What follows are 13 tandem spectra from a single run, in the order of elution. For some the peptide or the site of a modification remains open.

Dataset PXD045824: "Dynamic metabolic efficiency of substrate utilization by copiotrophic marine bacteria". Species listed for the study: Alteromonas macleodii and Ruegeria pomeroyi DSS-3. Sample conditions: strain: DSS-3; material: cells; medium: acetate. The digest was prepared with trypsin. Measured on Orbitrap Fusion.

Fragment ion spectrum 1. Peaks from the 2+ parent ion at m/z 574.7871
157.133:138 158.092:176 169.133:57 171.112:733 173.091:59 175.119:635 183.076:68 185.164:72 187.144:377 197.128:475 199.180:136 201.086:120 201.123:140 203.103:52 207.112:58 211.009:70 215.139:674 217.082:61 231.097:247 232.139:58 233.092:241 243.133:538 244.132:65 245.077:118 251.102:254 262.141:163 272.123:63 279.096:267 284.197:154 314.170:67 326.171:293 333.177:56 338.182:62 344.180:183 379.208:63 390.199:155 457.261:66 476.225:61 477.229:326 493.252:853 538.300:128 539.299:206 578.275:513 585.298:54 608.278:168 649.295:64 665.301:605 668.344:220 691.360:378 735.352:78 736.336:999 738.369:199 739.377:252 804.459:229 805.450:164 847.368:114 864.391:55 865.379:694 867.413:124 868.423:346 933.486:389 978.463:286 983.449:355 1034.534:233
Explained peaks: 175.119 (y1 +R); 232.139 (y2 +G); 379.208 (y3 +F); 493.252 (y4 +N); 608.278 (y5 +N(+0.98)); 665.301 (y6 +G); 736.336 (y7 +A); 865.379 (y8 +E); 978.463 (y9 +I); 171.112 (b2 +AV); 284.197 (b3 +I); 158.092 (y1-NH3); 476.225 (y4-NH3); 847.368 (y8-H2O); 314.170 (int. IEA)
Proposed sequence: AVIEAGN(+0.98)NFGR (99%)
Calculated mass: 1147.5622 Da | Intensity explained: 37% | Source protein: NAD(P) transhydrogenase subunit alpha (pntA, Q5LPM8) | Residues: 143-153 | Measured neutral mass: 1147.560 Da

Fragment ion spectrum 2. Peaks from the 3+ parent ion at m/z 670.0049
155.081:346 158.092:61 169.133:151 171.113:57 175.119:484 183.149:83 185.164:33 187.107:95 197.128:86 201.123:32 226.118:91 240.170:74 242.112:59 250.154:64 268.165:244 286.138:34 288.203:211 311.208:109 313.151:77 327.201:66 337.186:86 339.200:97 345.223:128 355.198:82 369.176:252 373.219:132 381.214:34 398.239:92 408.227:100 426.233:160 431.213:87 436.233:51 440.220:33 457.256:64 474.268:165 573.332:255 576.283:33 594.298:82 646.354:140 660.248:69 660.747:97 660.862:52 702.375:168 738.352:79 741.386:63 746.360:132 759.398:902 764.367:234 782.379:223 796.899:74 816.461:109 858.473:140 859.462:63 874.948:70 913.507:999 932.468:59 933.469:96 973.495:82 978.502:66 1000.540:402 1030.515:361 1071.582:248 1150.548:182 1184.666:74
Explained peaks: 175.119 (y1 +R); 345.223 (y3 +AV); 474.268 (y4 +E); 573.332 (y5 +V); 702.375 (y6 +E); 759.398 (y7 +G); 858.473 (y8 +V); 973.495 (y9 +D); 1030.515 (y10 +G); 436.233 (b4); 594.298 (b6 +GT); 782.379 (b8 +ST); 440.220 (b9 2+ +P); 978.502 (b10 +V); 1150.548 (b12 +GD); 158.092 (y1-NH3); 741.386 (y7-H2O); 576.283 (b6-H2O); 764.367 (b8-H2O); 431.213 (b9-H2O 2+); 286.138 (int. STP); 355.198 (int. TPVG); 369.176 (int. PVGD)
Proposed sequence: INAHGTSTPVGDVGEVEAVR (99%)
Calculated mass: 2007.0021 Da | Intensity explained: 44% | Source protein: 3-oxoacyl-[acyl-carrier-protein] synthase 1 (fabB, Q5LKE1) | Residues: 296-315 | Measured neutral mass: 2006.993 Da

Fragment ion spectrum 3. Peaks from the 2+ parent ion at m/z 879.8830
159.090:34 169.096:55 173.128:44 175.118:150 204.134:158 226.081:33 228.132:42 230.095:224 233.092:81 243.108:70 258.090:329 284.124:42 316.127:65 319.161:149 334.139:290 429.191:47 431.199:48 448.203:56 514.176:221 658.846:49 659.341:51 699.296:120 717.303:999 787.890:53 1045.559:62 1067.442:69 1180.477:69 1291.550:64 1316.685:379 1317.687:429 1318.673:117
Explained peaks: 204.134 (y2 +GK); 319.161 (y3 +N(+0.98)); 448.203 (y4 +E); 717.303 (y7 +PGD); 1180.477 (y10 +NWY); 699.296 (y7-H2O); 233.092 (b2-H2O); 334.139 (b3-H2O); 228.132 (int. VQ); 243.108 (int. QN); 514.176 (int. PGDEN(+0.98)); 159.090 (immonium W)
Proposed sequence: YSTVQNWYPGDEN(+0.98)GK (90%)
Calculated mass: 1757.7533 Da | Intensity explained: 50% | Measured neutral mass: 1757.751 Da

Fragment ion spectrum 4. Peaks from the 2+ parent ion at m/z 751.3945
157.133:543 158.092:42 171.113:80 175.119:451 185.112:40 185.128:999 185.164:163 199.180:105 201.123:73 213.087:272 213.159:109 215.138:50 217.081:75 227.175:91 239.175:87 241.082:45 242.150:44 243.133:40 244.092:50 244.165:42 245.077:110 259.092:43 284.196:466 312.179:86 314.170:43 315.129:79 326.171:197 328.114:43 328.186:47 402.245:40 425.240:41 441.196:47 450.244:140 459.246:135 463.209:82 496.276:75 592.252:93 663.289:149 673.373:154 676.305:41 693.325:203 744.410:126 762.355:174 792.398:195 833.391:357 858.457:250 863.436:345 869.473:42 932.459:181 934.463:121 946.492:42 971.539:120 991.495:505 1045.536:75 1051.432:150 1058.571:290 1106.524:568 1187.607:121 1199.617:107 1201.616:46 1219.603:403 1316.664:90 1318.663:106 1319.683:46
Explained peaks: 175.119 (y1 +R); 312.179 (y2 +H); 459.246 (y3 +F); 673.373 (y5 +TL); 744.410 (y6 +A); 858.457 (y7 +N); 971.539 (y8 +L); 1058.571 (y9 +S); 1187.607 (y10 +E); 1316.664 (y11 +E); 185.128 (b2 +AL); 314.170 (b3 +E); 158.092 (y1-NH3); 157.133 (a2)
Proposed sequence: ALEESLNATLFHR via the M+1 peak (99%)
Calculated mass: 1499.7732 Da | Intensity explained: 34% | Source protein: Transcriptional regulator, LysR family (SPO1872, Q5LS96) | Residues: 48-60 | Measured neutral mass: 1500.774 Da (M+1 peak)

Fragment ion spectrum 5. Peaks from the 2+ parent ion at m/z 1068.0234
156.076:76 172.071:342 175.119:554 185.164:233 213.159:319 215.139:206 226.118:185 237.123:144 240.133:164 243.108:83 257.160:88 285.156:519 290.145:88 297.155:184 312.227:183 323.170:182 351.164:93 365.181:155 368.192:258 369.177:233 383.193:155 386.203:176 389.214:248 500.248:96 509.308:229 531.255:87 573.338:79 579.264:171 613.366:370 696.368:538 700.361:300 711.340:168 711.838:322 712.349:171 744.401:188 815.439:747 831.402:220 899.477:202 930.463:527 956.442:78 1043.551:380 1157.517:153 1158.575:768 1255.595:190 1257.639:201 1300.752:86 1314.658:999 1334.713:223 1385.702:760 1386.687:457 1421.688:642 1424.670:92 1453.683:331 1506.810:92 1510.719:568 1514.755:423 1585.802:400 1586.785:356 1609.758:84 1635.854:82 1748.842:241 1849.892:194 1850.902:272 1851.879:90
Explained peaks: 175.119 (y1 +R); 290.145 (y2 +D); 389.214 (y3 +V); 573.338 (y5 +AL); 744.401 (y7 +GN); 815.439 (y8 +A); 930.463 (y9 +D); 1043.551 (y10 +I); 1158.575 (y11 +D); 1257.639 (y12 +V); 1314.658 (y13 +G); 1385.702 (y14 +A); 1514.755 (y15 +E); 1748.842 (y17 +YA); 1849.892 (y18 +T); 172.071 (b2 +NG); 285.156 (b3 +I); 386.203 (b4 +T); 368.192 (b4-H2O); 369.177 (b4-NH3); 531.255 (b5-H2O); 257.160 (a3); 185.164 (int. LV-CO); 213.159 (int. LV); 215.139 (int. IT); 243.108 (int. AGN); 1850.902 (y18 isotope)
Proposed sequence: NGITYAEAGVDIDAGNALVDR via the M+1 peak (99%)
Calculated mass: 2133.0338 Da | Intensity explained: 53% | Source protein: Phosphoribosylformylglycinamidine cyclo-ligase (purM, Q5LRF9) | Residues: 6-26 | Measured neutral mass: 2134.032 Da (M+1 peak)

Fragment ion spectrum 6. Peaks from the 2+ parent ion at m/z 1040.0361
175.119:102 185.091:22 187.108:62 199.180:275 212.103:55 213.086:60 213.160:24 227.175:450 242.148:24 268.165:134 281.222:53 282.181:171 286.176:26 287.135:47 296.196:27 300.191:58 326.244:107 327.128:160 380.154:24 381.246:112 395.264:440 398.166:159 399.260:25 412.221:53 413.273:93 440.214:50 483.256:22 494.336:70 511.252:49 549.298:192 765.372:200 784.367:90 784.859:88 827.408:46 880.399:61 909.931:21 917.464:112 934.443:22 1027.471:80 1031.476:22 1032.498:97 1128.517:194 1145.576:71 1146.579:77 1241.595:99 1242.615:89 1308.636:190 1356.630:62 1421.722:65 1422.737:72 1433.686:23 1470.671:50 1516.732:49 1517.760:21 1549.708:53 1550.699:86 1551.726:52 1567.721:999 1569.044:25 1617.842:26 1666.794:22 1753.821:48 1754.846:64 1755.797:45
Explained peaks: 175.119 (y1 +R); 549.298 (y5); 765.372 (y7 +TD); 880.399 (y8 +D); 1027.471 (y9 +F); 1128.517 (y10 +T); 1241.595 (y11 +I); 1356.630 (y12 +D); 1470.671 (y13 +N); 1567.721 (y14 +P); 784.367 (y14 2+); 1666.794 (y15 +V); 1753.821 (y16 +S); 227.175 (b2 +LI); 326.244 (b3 +V); 413.273 (b4 +S); 1549.708 (y14-H2O); 1550.699 (y14-NH3); 395.264 (b4-H2O); 494.336 (b5-H2O); 199.180 (a2); 187.108 (int. VS); 212.103 (int. PN); 213.160 (int. IV); 268.165 (int. VSV-H2O); 282.181 (int. IVS-H2O); 286.176 (int. VSV); 300.191 (int. IVS); 327.128 (int. PND); 399.260 (int. IVSV); 440.214 (int. PNDI)
Proposed sequence: LIVSVPNDITFDTDSSTVR (99%)
Calculated mass: 2078.0532 Da | Intensity explained: 70% | Source protein: OmpA domain protein (SPO3576, Q5LMI7) | Residues: 107-125 | Measured neutral mass: 2078.058 Da

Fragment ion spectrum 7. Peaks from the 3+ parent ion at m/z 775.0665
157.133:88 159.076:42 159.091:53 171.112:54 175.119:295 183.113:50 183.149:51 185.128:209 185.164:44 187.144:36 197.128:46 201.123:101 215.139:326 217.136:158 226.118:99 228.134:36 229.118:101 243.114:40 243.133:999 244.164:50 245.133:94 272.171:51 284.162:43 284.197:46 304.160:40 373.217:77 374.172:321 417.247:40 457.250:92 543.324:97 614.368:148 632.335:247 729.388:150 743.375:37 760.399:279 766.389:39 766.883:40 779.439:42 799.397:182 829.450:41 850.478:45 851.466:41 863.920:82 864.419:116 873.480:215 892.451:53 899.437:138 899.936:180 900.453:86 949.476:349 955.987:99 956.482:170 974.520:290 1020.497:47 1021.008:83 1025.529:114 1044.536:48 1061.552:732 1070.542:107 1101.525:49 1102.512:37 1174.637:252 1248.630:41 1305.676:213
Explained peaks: 175.119 (y1 +R); 779.439 (y6); 850.478 (y7 +A); 799.397 (y14 2+); 863.920 (y15 2+ +E); 899.437 (y16 2+ +A); 955.987 (y17 2+ +L); 1020.497 (y18 2+ +E); 185.128 (b2 +LA); 284.197 (b3 +V); 157.133 (a2); 864.419 (y15 2+ isotope); 899.936 (y16 2+ isotope); 956.482 (y17 2+ isotope)
Proposed sequence: LAVELAEGETVNPQAITYLNR with a sodium ion in place of a proton (+21.982 Da); the site is not settled (90%)
Source protein: Corrinoid adenosyltransferase (SPO0722, Q5LVH9) | Residues: 142-162 | Measured neutral mass: 2322.178 Da

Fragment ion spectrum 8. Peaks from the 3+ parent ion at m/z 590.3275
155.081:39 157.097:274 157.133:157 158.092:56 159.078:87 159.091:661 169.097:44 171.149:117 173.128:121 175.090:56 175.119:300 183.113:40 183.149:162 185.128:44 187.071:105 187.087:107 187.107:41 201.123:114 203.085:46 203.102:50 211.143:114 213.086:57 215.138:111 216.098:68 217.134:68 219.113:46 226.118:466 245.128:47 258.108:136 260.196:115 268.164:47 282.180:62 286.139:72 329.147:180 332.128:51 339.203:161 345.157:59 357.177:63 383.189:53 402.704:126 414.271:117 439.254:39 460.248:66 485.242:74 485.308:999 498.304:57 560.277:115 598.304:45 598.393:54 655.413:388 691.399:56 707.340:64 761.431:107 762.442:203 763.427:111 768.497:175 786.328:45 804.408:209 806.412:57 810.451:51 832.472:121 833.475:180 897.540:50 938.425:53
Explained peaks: 260.196 (y2 +LK); 485.308 (y4 +PQ); 598.393 (y5 +I); 655.413 (y6 +G); 768.497 (y7 +I); 897.540 (y8 +E); 157.097 (b2 +GV); 258.108 (int. DAA); 268.164 (int. GIP); 286.139 (int. VDA); 329.147 (int. DAAA); 339.203 (int. IPQ); 357.177 (int. VDAA); 159.091 (immonium W)
Proposed sequence: GVVDAAAWTEIGIPQLK via the M+1 peak (90%)
Calculated mass: 1766.9567 Da | Intensity explained: 41% | Source protein: TRAP dicarboxylate transporter, DctP subunit, putative (SPO1465, Q5LTE9) | Residues: 207-223 | Measured neutral mass: 1767.961 Da (M+1 peak)

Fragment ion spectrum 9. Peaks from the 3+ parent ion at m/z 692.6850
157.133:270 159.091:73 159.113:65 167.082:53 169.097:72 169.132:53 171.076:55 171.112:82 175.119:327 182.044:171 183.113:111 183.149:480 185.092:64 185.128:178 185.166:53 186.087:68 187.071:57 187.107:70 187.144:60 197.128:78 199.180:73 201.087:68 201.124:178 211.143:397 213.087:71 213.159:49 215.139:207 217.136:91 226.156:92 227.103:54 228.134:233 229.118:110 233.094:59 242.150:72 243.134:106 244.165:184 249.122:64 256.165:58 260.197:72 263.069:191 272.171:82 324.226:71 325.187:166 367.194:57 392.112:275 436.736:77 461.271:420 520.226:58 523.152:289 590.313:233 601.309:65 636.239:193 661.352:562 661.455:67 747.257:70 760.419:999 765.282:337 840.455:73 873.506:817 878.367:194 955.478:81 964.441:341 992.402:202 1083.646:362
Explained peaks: 260.197 (y2 +LK); 461.271 (y5 +GGS); 590.313 (y6 +E); 661.352 (y7 +A); 760.419 (y8 +V); 873.506 (y9 +I); 1083.646 (y11 +PL); 263.069 (b2 +DM(+15.99)); 392.112 (b3 +E); 523.152 (b4 +M); 636.239 (b5 +L); 765.282 (b6 +E); 878.367 (b7 +I); 992.402 (b8 +N); 171.112 (int. VA); 183.113 (int. SL-H2O); 183.149 (int. PL-CO); 185.166 (int. IV-CO); 187.071 (int. EG); 201.087 (int. AE); 201.124 (int. SL); 211.143 (int. PL); 213.159 (int. IV); 215.139 (int. LE-CO); 228.134 (int. IN); 243.134 (int. LE); 324.226 (int. PLI); 325.187 (int. INP)
Proposed sequence: DM(+15.99)EMLEINPLIVAEGGSLK via the M+1 peak (99%)
Calculated mass: 2074.0326 Da | Intensity explained: 68% | Source protein: Succinate--CoA ligase [ADP-forming] subunit beta (sucC, Q5LXC4) | Residues: 202-220 | Measured neutral mass: 2075.033 Da (M+1 peak)

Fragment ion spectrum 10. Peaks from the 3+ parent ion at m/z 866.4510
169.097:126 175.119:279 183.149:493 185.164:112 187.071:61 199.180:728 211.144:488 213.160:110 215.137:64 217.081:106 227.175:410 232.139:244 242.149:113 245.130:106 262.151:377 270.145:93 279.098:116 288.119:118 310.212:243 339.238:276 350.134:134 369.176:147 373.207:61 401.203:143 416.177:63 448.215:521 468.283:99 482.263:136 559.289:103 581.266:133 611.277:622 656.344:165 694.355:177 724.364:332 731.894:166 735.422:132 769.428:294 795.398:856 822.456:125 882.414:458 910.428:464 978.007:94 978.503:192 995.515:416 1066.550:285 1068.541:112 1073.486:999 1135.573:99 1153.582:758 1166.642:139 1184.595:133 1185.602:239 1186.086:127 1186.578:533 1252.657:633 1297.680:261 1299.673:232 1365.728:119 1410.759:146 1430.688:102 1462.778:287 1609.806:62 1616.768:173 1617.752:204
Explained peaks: 175.119 (y1 +R); 262.151 (y2 +S); 448.215 (y4 +GE); 611.277 (y5 +Y); 724.364 (y6 +L); 795.398 (y7 +A); 910.428 (y8 +D); 1073.486 (y9 +Y); 1186.578 (y10 +I); 1299.673 (y11 +L); 1430.688 (y12 +M); 1616.768 (y14 +GE); 978.007 (y17 2+ +PLK); 1185.602 (y22 2+); 227.175 (b2 +LI); 1166.642 (b12); 1297.680 (b13 +M); 1410.759 (b14 +L); 1068.541 (y20-H2O 2+); 310.212 (b3-H2O); 1066.550 (b20-NH3 2+); 199.180 (a2); 169.097 (int. AP); 183.149 (int. PL-CO); 187.071 (int. DA); 211.144 (int. PL); 215.137 (int. IT); 217.081 (int. TD); 245.130 (int. ML); 279.098 (int. YD); 288.119 (int. TDA); 339.238 (int. PLK); 350.134 (int. YDA); 401.203 (int. ITDA); 656.344 (int. PLKGEM); 978.503 (y17 2+ isotope)
Proposed sequence: LITDAGAPLKGEMLIYDALYGESR via the M+1 peak (99%)
Calculated mass: 2595.3254 Da | Intensity explained: 66% | Source protein: Molybdopterin-synthase adenylyltransferase (SPO0410, Q5LWD2) | Residues: 307-330 | Measured neutral mass: 2596.331 Da (M+1 peak)

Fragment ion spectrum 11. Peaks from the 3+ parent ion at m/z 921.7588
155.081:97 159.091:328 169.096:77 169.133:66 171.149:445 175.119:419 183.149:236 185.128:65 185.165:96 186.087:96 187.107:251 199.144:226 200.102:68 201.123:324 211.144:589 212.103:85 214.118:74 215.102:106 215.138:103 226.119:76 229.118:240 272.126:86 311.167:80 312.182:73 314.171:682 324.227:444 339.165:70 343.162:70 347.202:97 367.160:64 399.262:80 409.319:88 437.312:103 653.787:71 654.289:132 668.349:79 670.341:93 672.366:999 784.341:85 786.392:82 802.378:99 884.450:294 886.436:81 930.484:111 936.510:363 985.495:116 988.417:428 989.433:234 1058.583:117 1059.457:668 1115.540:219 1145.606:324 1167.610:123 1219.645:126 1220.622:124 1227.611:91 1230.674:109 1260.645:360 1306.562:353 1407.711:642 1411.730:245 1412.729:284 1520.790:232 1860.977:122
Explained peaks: 175.119 (y1 +R); 784.341 (y6); 988.417 (y8 +GF); 1059.457 (y9 +A); 215.102 (b2 +DV); 272.126 (b3 +G); 1306.562 (b11); 653.787 (b11 2+); 187.107 (a2); 159.091 (immonium W); 654.289 (b11 2+ isotope)
Proposed sequence: DVGFSDRDIWDIANVAGFYNMSNR via the M+1 peak (85%)
Calculated mass: 2761.2555 Da | Intensity explained: 22% | Source protein: Alkylhydroperoxidase AhpD family core domain protein (SPO3757, Q5LM06) | Residues: 149-172 | Measured neutral mass: 2762.255 Da (M+1 peak)

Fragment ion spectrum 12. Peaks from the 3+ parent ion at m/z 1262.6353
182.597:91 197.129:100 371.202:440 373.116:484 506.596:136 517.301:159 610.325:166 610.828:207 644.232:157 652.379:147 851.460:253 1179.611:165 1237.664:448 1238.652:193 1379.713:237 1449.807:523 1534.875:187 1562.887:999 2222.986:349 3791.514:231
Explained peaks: 517.301 (y4); 1179.611 (y10); 1379.713 (y12 +SI); 2222.986 (y20); 371.202 (b3 +RVD); 652.379 (b6 +PLA); 851.460 (b8 +AQ); 1237.664 (b12); 1449.807 (b14 +IV); 1562.887 (b15 +L); 610.325 (b12-H2O 2+); 610.828 (b12-NH3 2+); 373.116 (int. PC(+57.02)D); 644.232 (int. PC(+57.02)DVGD)
Proposed sequence: RVDPLAAQLGSEIVLPC(+57.02)DVGDEASIDTLFDALEQK via the M+1 peak (90%)
Calculated mass: 3783.8877 Da | Intensity explained: 83% | Source protein: Enoyl-[acyl-carrier-protein] reductase [NADH] (fabI-2, Q5LRI6) | Residues: 49-83 | Measured neutral mass: 3784.884 Da (M+1 peak)

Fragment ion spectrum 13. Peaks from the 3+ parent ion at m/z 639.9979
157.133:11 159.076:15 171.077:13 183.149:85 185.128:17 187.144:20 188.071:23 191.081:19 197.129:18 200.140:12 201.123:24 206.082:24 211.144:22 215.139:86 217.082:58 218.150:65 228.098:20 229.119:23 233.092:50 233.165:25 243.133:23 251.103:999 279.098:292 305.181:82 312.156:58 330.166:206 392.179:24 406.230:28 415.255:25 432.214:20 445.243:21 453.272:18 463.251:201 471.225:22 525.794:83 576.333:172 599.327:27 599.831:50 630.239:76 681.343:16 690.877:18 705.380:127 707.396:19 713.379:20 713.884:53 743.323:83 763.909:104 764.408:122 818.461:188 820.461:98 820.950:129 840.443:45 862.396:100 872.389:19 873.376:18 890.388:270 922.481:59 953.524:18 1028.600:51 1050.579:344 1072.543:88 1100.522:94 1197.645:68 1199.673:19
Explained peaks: nothing assigned
Proposed sequence: no reliable match
Measured neutral mass: 1916.972 Da